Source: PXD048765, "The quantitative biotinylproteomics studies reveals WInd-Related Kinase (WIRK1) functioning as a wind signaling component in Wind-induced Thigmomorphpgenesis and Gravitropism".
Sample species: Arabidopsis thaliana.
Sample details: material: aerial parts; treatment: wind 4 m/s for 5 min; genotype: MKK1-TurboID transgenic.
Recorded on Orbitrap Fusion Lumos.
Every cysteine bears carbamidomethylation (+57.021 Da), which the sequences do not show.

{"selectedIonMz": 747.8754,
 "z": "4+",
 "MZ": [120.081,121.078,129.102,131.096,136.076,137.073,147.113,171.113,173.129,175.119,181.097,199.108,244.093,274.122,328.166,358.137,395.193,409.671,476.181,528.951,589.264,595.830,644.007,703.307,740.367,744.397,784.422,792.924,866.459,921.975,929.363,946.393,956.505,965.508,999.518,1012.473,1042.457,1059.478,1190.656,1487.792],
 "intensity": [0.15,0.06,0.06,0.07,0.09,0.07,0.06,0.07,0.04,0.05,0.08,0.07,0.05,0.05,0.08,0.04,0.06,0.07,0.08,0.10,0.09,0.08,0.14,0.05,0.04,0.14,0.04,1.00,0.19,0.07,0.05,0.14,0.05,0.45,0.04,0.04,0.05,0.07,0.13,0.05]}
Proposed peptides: no reliable match
Observed mass: 2987.472 Da